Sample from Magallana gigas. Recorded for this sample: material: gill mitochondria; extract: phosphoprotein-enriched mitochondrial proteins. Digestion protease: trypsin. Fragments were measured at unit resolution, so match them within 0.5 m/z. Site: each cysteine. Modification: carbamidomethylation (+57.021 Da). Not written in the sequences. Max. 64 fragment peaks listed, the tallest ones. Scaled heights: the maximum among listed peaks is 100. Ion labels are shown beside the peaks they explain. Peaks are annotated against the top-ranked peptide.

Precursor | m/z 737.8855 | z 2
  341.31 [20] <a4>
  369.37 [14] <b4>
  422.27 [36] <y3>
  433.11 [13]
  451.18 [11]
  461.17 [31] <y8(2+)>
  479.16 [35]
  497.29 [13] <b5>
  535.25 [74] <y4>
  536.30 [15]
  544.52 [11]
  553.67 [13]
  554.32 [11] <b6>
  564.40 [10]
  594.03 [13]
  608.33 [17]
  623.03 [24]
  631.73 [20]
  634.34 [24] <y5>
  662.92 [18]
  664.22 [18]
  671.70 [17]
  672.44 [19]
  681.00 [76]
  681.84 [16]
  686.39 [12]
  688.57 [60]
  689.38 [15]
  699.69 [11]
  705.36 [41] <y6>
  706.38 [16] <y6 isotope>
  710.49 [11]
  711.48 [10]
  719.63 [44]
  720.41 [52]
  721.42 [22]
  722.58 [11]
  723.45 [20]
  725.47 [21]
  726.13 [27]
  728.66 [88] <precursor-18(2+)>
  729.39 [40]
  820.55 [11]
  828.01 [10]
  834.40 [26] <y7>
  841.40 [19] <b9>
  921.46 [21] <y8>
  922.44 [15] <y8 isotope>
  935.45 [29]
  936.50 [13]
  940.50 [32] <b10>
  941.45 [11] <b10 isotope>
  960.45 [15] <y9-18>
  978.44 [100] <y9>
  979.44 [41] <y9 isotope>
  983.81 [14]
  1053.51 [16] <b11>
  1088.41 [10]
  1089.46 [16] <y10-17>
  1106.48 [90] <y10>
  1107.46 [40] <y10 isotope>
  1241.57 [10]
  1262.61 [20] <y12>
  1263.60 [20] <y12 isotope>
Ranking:
1. LVGVQGSEAVLCSR 0.99
Modifications: only the fixed ones | Monoisotopic mass: 1473.7610 Da | Share of listed intensity explained: 52% | Bonds covered: 9 of 13 | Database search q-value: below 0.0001